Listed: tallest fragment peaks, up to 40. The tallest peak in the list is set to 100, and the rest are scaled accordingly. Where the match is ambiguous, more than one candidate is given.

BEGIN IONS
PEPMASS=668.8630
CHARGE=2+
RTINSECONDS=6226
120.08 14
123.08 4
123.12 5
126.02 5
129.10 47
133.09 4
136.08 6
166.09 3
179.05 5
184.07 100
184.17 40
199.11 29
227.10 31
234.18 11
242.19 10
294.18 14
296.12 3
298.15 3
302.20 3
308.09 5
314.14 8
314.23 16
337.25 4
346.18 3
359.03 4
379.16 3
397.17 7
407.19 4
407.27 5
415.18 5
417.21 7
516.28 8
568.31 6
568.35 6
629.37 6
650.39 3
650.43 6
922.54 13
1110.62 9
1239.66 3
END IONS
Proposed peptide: PESTPFTAVLKF
Probability: 99%
Close rivals: none found
Modifications: none
Chemical formula: C64H97N13O18
Error: +3.0 ppm
Bond coverage: 7 of 11
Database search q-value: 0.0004
Protein match: Ubiquitin-fold modifier 1 (Ufm1, P61961)
Organism: Mus musculus
Order not shown by the fragments: P5-V9
Peak annotations: immonium F at 120.08, y(1) at 166.09, a(2) at 199.11, b(2) at 227.10, y(2) at 294.18, b(3)-18 at 296.12, b(3) at 314.14, int. TPF at 346.18, b(4)-18 at 397.17, y(3) at 407.27, b(4) at 415.18, int. PFTA at 417.21, int. PFTAV at 516.28, int. PFTAVL at 629.37, y(8) at 922.54, y(10) at 1110.62, y(11) at 1239.66

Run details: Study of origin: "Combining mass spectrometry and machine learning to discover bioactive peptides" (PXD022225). Taxonomy: Mus musculus. The peptides were measured without protease digestion. The fragments were produced by HCD.